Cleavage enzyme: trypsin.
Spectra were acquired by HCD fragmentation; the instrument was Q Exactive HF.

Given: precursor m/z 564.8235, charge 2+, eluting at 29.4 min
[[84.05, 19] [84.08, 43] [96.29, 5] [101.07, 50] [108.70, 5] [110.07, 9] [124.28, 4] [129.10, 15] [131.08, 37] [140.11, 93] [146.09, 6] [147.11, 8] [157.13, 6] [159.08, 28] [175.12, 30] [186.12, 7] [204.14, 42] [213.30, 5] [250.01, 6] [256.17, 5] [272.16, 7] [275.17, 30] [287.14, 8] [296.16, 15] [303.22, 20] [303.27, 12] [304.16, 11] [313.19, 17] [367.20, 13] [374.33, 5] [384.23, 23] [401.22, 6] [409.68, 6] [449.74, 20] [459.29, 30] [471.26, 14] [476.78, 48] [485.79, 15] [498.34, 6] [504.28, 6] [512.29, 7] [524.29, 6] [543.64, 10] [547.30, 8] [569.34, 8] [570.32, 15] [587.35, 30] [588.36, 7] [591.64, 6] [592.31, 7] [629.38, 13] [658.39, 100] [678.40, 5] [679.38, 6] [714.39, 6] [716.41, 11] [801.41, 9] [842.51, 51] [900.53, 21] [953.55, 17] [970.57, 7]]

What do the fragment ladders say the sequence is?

Taking the precursor at m/z 564.8235 with its charge of 2+, we get a neutral mass of 1127.632 Da.

y series, read from the C-terminus, starting from water plus a proton (19.018):
y1 147.11: +128.09 = K
y2 204.14: +57.03 = G
y3 275.17: +71.03 = A
y ion 459.29: +184.12 = a gap (could be A + L/I, in either order)
y ion 587.35: +128.06 = Q
y ion 658.39: +71.04 = A
y ion 842.51: +184.12 = a gap (could be A + L/I, in either order)
y ion 970.57: +128.06 = Q
Step from the last y ion to MH+: 158.07 = a gap (could be A + S, or G + T, in either order)

From the N-terminus, the b series, with one proton (1.007) as its origin:
b2 159.08: +158.07 = a gap (could be A + S, or G + T, in either order)
b3 287.14: +128.06 = Q
b ion 471.26: +184.12 = a gap (could be A + L/I, in either order)

Combined: [158.07 Da]Q[184.12 Da]AQ[184.12 Da]AGK. These steps give only the mass of each gap.

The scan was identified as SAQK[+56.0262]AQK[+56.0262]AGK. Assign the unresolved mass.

158.07 Da is SA, whose residues add up to 158.069.
184.12 Da is K[+56.0262], whose residues add up to 184.121.
184.12 Da is K[+56.0262], whose residues add up to 184.121.
Calculated mass 1127.630 Da; observed 1127.632 Da.

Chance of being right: 90%
Peak labels:
- 84.05: imm(Q-NH3)
- 84.08: imm(K-NH3)
- 101.07: imm(Q)
- 129.10: y(1)-H2O
- 131.08: a(2)
- 147.11: y(1)
- 159.08: b(2)
- 186.12: y(2)-H2O
- 204.14: y(2)
- 256.17: K[+56.0262]A internal
- 275.17: y(3)
- 287.14: b(3)
- 313.19: QK[+56.0262] internal
- 384.23: AQK[+56.0262] internal
- 459.29: y(4)
- 471.26: b(4)
- 485.79: y(8)++
- 524.29: b(5)-H2O
- 570.32: y(5)-NH3
- 587.35: y(5)
- 658.39: y(6)
- 842.51: y(7)
- 953.55: y(8)-NH3
- 970.57: y(8)